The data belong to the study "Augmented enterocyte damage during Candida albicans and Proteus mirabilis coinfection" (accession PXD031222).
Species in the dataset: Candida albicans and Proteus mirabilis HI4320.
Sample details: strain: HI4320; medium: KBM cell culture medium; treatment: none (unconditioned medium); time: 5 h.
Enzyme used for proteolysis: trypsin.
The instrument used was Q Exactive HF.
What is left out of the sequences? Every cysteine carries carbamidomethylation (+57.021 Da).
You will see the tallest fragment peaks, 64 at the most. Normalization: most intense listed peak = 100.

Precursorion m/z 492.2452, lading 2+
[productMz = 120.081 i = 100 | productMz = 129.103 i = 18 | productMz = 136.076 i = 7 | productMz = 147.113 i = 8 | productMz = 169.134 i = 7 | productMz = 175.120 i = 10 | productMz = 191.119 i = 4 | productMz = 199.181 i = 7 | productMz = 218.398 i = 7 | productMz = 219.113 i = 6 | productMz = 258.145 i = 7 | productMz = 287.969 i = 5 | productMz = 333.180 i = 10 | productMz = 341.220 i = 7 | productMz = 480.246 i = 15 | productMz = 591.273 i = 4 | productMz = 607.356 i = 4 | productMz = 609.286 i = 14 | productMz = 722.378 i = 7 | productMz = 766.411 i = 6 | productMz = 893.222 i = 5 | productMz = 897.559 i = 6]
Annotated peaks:
- y1 +K, 147.11
- y3 +GE, 333.18
- y4 +F, 480.25
- y5 +E, 609.29
- y6 +I, 722.38
- y1-H2O, 129.10
- y2-H2O, 258.15
- y5-H2O, 591.27
- imm F, 120.08
Putative IDs: {"GGFIEFGEK": "99%"}
Elemental formula: C46H66N10O14 | Precursor error: -0.2 ppm | Intensity explained: 69% | Neutral mass: 982.476 Da | Stretches of unproven order: G1-F3, G7-E8